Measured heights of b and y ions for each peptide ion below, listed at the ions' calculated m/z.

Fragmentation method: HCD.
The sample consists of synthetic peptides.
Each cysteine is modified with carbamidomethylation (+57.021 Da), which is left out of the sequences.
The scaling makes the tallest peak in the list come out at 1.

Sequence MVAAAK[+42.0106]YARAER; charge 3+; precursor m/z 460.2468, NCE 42
175.1190 <1.00> <y1>; 231.1162 <0.25> <b2>; 266.1535 <0.03> <y4^2>; 302.1533 <0.04> <b3>; 304.1616 <0.07> <y2>; 375.1987 <0.21> <y3>; 383.2037 <0.09> <y6^2>; 468.2565 <0.12> <y7^2>; 503.7751 <0.22> <y8^2>; 539.2936 <0.33> <y9^2>
574.8122 <0.77> <y10^2>; 602.3369 <0.03> <y5>; 624.3464 <0.14> <y11^2>; 765.4002 <0.04> <y6>

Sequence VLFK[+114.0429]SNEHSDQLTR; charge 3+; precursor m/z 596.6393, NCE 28
175.1190 <0.02> <y1>; 213.1598 <0.15> <b2>; 276.1666 <0.01> <y2>; 389.2507 <0.01> <y3>; 428.7172 <0.03> <y7^2>; 517.3093 <0.06> <y4>; 550.2599 <0.02> <y9^2>; 593.7760 <0.16> <y10^2>; 602.3660 <0.01> <b4>; 632.3362 <0.03> <y5>
714.8449 <0.29> <y11^2>; 719.3682 <0.09> <y6>; 788.3792 <1.00> <y12^2>; 844.9212 <0.21> <y13^2>; 856.4272 <0.05> <y7>; 985.4697 <0.02> <y8>; 1099.5127 <0.03> <y9>; 1186.5447 <0.07> <y10>

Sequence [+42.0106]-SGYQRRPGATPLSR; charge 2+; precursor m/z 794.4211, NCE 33
175.1190 <0.63> <y1>; 262.1510 <0.13> <y2>; 350.1347 <0.18> <b3>; 472.2878 <0.26> <y4>; 477.7776 <0.08> <y9^2>; 478.1932 <0.04> <b4>; 555.8282 <0.10> <y10^2>; 558.7809 <0.06> <b10^2>; 573.3355 <0.07> <y5>; 607.3073 <0.03> <b11^2>
619.8574 <0.03> <y11^2>; 634.2944 <0.31> <b5>; 644.3726 <0.02> <y6>; 663.8493 <0.11> <b12^2>; 707.3653 <0.64> <b13^2>; 729.8998 <0.03> <y13^2>; 790.3954 <0.23> <b6>; 798.4468 <1.00> <y8>; 954.5479 <0.10> <y9>; 1413.7234 <0.04> <b13>

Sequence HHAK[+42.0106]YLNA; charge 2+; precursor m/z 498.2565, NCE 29
204.0979 <0.34> <y2>; 258.6375 <0.22> <b4^2>; 275.1251 <0.22> <b2>; 317.1819 <0.03> <y3>; 340.1692 <0.38> <b5^2>; 346.1622 <0.06> <b3>; 361.1976 <0.02> <y6^2>; 396.7112 <0.13> <b6^2>; 453.7327 <0.09> <b7^2>; 480.2453 <0.02> <y4>
516.2678 <0.61> <b4>; 679.3311 <1.00> <b5>; 792.4152 <0.40> <b6>; 906.4581 <0.02> <b7>

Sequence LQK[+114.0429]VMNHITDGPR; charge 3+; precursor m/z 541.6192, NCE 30
175.1190 <0.04> <y1>; 242.1499 <0.32> <b2>; 272.1717 <0.02> <y2>; 329.1932 <0.78> <y3>; 398.2090 <0.13> <y7^2>; 444.2201 <0.08> <y4>; 455.2305 <0.10> <y8^2>; 483.2529 <0.17> <b7^2>; 484.2878 <0.14> <b3>; 520.7507 <0.18> <y9^2>
539.7949 <0.04> <b8^2>; 545.2678 <0.89> <y5>; 570.2849 <0.35> <y10^2>; 583.3562 <0.04> <b4>; 590.3188 <0.01> <b9^2>; 647.8323 <0.03> <b10^2>; 658.3519 <0.33> <y6>; 691.3539 <1.00> <y11^2>; 714.3967 <0.02> <b5>; 755.3832 <0.15> <y12^2>
795.4108 <0.09> <y7>; 828.4396 <0.03> <b6>; 909.4537 <0.09> <y8>; 965.4985 <0.04> <b7>; 1040.4941 <0.10> <y9>; 1139.5626 <0.03> <y10>

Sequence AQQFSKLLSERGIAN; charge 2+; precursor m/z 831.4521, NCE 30
200.1030 <0.67> <b2>; 328.1616 <0.67> <b3>; 475.2299 <0.17> <b4>; 729.9068 <0.17> <b13^2>; 731.9042 <0.50> <y13^2>; 746.3792 <0.67> <y7>; 765.4254 <0.33> <b14^2>; 803.4410 <1.00> <b7>; 859.4632 <0.83> <y8>; 916.5251 <0.17> <b8>
972.5472 <0.83> <y9>; 1100.6422 <0.17> <y10>; 1187.6743 <0.67> <y11>; 1334.7427 <0.50> <y12>; 1462.8013 <0.33> <y13>

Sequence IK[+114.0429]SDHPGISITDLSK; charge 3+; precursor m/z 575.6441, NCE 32
147.1128 <0.42> <y1>; 234.1448 <0.61> <y2>; 347.2289 <0.47> <y3>; 348.1772 <0.16> <b5^2>; 356.2292 <0.12> <b2>; 396.7036 <0.11> <b6^2>; 425.2143 <0.35> <b7^2>; 443.2613 <0.05> <b3>; 462.2558 <0.17> <y4>; 481.7563 <0.12> <b8^2>
515.7926 <1.00> <y10^2>; 525.2723 <0.17> <b9^2>; 558.2882 <0.13> <b4>; 563.3035 <0.47> <y5>; 581.8144 <0.05> <b10^2>; 584.3220 <0.11> <y11^2>; 632.3382 <0.06> <b11^2>; 641.8355 <0.05> <y12^2>; 676.3876 <0.26> <y6>; 685.3515 <0.77> <y13^2>
689.8517 <0.38> <b12^2>; 695.3471 <1.00> <b5>; 746.3937 <0.05> <b13^2>; 763.4196 <0.92> <y7>; 789.9097 <0.02> <b14^2>; 792.3999 <0.04> <b6>; 806.4205 <0.71> <y14^2>; 849.4213 <0.10> <b7>; 876.5037 <0.24> <y8>; 933.5251 <0.57> <y9>
962.5054 <0.06> <b8>; 1030.5779 <0.63> <y10>; 1049.5375 <0.06> <b9>; 1162.6215 <0.02> <b10>; 1167.6368 <0.02> <y11>; 1378.6962 <0.08> <b12>

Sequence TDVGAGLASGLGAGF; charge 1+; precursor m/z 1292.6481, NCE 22
351.1663 <0.02> <y4>; 444.2089 <0.01> <b5>; 464.2504 <0.02> <y5>; 501.2303 <0.03> <b6>; 521.2719 <0.07> <y6>; 608.3038 <0.43> <y7>; 614.3144 <0.19> <b7>; 679.3409 <0.42> <y8>; 685.3515 <0.40> <b8>; 772.3835 <0.34> <b9>
792.4250 <0.09> <y9>; 829.4050 <0.23> <b10>; 849.4465 <0.28> <y10>; 920.4836 <0.08> <y11>; 942.4891 <0.91> <b11>; 977.5051 <0.27> <y12>; 999.5106 <0.37> <b12>; 1070.5476 <1.00> <b13>; 1076.5735 <0.14> <y13>; 1127.5691 <0.31> <b14>

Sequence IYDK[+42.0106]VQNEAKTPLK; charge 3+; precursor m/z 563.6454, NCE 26
147.1128 <0.04> <y1>; 277.1547 <0.09> <b2>; 357.2496 <0.06> <y3>; 392.1816 <0.02> <b3>; 450.7611 <0.01> <y8^2>; 458.2973 <0.04> <y4>; 514.7904 <0.05> <y9^2>; 562.2872 <0.02> <b4>; 564.3246 <0.12> <y10^2>; 586.3923 <0.02> <y5>
649.3774 <0.15> <y11^2>; 657.4294 <0.03> <y6>; 661.3555 <0.02> <b5>; 706.8908 <1.00> <y12^2>; 786.4720 <0.02> <y7>; 788.4225 <0.69> <y13^2>; 789.4141 <0.04> <b6>; 900.5149 <0.05> <y8>; 1028.5735 <0.05> <y9>; 1127.6418 <0.03> <y10>

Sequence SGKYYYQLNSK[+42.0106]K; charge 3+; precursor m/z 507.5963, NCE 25
145.0608 <0.03> <b2>; 147.1128 <0.05> <y1>; 259.6503 <0.04> <y4^2>; 273.1557 <0.05> <b3>; 316.1923 <0.11> <y5^2>; 317.2183 <0.05> <y2>; 380.2216 <0.03> <y6^2>; 381.6765 <0.12> <b6^2>; 404.2504 <0.23> <y3>; 436.2191 <0.07> <b4>
445.7058 <0.39> <b7^2>; 461.7533 <0.05> <y7^2>; 502.2478 <0.13> <b8^2>; 518.2933 <1.00> <y4>; 599.2824 <0.47> <b5>; 602.7853 <0.01> <b10^2>; 631.3774 <0.86> <y5>; 688.8641 <0.05> <y10^2>; 717.3748 <0.05> <y11^2>; 759.4359 <0.16> <y6>
762.3457 <0.36> <b6>; 890.4043 <0.38> <b7>; 922.4993 <0.01> <y7>; 1003.4883 <0.01> <b8>

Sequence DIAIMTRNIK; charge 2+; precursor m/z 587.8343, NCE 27
229.1183 <0.67> <b2>; 260.1969 <0.05> <y2>; 300.1554 <0.89> <b3>; 374.2398 <0.03> <y3>; 381.7182 <0.04> <y6^2>; 401.2180 <0.02> <b7^2>; 413.2395 <0.21> <b4>; 438.2602 <0.33> <y7^2>; 458.2395 <0.04> <b8^2>; 473.7787 <1.00> <y8^2>
514.7815 <0.03> <b9^2>; 530.3208 <0.43> <y9^2>; 544.2800 <0.03> <b5>; 631.3886 <0.30> <y5>; 762.4291 <0.86> <y6>; 801.4287 <0.05> <b7>; 875.5131 <0.42> <y7>; 915.4717 <0.16> <b8>; 946.5502 <0.61> <y8>; 1028.5558 <0.21> <b9>

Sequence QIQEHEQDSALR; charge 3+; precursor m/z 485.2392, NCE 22
175.1190 <0.07> <y1>; 223.6397 <0.07> <y4^2>; 242.1499 <0.19> <b2>; 281.1532 <0.05> <y5^2>; 288.2030 <0.14> <y2>; 345.1825 <0.05> <y6^2>; 359.2401 <0.24> <y3>; 383.1799 <0.07> <b6^2>; 409.7038 <0.05> <y7^2>; 446.2722 <0.40> <y4>
478.2332 <0.52> <y8^2>; 542.7545 <0.98> <y9^2>; 561.2991 <0.40> <y5>; 606.7838 <1.00> <y10^2>; 663.3259 <0.14> <y11^2>; 689.3577 <0.10> <y6>; 765.3526 <0.05> <b6>; 818.4003 <0.07> <y7>